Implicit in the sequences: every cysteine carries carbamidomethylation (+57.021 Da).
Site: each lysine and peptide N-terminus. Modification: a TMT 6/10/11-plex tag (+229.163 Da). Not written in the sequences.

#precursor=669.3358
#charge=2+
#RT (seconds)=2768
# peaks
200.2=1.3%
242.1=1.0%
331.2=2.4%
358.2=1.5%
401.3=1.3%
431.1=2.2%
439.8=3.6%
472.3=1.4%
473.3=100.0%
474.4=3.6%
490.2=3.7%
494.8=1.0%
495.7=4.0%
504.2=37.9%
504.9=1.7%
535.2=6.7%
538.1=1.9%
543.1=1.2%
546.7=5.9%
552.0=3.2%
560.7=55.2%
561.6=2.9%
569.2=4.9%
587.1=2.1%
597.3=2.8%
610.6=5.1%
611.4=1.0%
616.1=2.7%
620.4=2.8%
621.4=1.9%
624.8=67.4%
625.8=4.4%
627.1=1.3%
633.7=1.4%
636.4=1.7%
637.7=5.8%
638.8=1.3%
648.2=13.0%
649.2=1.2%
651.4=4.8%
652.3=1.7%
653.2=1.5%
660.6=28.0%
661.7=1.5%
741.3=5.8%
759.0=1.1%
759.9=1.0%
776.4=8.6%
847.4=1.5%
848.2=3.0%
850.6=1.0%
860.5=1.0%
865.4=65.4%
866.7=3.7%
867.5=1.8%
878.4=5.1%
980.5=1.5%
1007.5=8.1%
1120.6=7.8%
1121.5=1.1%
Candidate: QDPGNHEIQA [99%]
Modified residues: only the fixed ones; Molecular formula: C53[13C]4H89N16[15N]O20; Calculated mass: 1336.6574 Da; Precursor mass error: -0.3 ppm; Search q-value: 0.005; Protein: Stress-induced-phosphoprotein 1 (PAPYR_2912, A0ABQ8UND4); Residues: 108-117; Species: Paratrimastix pyriformis; Observed mass: 1336.657 Da; Termini: one end was not made by the enzyme; Order not fixed by the main ion series: Q1-D2, P3-N5
Assigned peaks: 331.2 -> y_3 | 439.8 -> b_6++ | 473.3 -> b_2 | 474.4 -> b_2 M+1 | 504.2 -> b_7++ | 560.7 -> b_8++ | 597.3 -> y_5 | 624.8 -> b_9++ | 660.6 -> precursor-H2O++ | 741.3 -> b_5 | 865.4 -> y_8 | 878.4 -> b_6 | 1007.5 -> b_7 | 1120.6 -> b_8 | 1121.5 -> b_8 M+1

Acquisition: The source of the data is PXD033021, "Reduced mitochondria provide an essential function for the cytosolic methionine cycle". Source species: Paratrimastix pyriformis. Sample details: material: cells; tmt channels: differential centrifugation subcellular fractions (LOPIT). Protease: trypsin. Acquisition details: instrument Orbitrap Fusion, fragmentation CID. MS2 resolution: low (0.5 m/z tolerance).